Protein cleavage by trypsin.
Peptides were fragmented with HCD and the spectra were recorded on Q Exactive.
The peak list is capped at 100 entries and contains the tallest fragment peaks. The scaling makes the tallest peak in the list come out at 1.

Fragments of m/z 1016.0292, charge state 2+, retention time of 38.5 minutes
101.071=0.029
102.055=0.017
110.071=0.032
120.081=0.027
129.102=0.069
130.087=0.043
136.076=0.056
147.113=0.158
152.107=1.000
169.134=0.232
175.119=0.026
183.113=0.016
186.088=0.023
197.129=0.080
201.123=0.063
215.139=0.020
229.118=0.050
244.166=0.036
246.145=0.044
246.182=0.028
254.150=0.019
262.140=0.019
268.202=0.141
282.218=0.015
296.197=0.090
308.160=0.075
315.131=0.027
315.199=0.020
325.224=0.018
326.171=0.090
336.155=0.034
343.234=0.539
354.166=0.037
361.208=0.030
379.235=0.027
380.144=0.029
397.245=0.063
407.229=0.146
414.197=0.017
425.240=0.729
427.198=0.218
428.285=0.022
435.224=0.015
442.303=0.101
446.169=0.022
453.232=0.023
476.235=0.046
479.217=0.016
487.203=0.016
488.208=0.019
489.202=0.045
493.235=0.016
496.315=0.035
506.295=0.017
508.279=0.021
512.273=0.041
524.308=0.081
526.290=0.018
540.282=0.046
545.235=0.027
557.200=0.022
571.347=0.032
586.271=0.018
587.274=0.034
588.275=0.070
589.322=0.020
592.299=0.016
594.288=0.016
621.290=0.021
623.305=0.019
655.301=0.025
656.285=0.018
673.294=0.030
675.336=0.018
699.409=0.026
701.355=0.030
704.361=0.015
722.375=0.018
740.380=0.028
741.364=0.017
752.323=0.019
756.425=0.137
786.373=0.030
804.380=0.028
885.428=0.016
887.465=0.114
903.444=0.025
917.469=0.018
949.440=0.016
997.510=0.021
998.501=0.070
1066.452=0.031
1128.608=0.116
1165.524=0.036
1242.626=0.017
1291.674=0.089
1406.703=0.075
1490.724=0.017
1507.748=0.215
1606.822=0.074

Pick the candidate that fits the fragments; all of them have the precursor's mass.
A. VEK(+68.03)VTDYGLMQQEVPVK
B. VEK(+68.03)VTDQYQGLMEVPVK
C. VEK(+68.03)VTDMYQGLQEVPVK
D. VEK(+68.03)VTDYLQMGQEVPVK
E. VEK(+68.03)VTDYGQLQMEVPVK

(D)

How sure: 99%
Fragment assignments:
y_1 147.113
y_2 246.182
y_3 343.234
y_4 442.303
y_5 571.347
y_6 699.409
y_7 756.425
y_8 887.465
y_10 1128.608
y_11 1291.674
y_12 1406.703
y_13 1507.748
y_14 1606.822
b_2 229.118
b_3 425.240
b_4 524.308
b_6 740.380
b_7 903.444
y_1-H2O 129.102
y_1-NH3 130.087
y_3-H2O 325.224
y_9-H2O 997.510
y_13-NH3 1490.724
b_3-H2O 407.229
b_4-H2O 506.295
b_6-H2O 722.375
b_7-H2O 885.428
b_13-H2O++ 786.373
a_2 201.123
a_3 397.245
a_4 496.315
internal-VP-CO 169.134
internal-GQ 186.088
internal-VP 197.129
internal-K(+68.03)V-CO 268.202
internal-K(+68.03)V 296.197
internal-EK(+68.03)-H2O 308.160
internal-GQE 315.131
internal-EK(+68.03) 326.171
internal-TDY 380.144
internal-GQEV 414.197
internal-MGQE 446.169
internal-VTDY 479.217
internal-K(+68.03)VTD 512.273
internal-EK(+68.03)VT 526.290
Q immonium 101.071
E immonium 102.055
Y immonium 136.076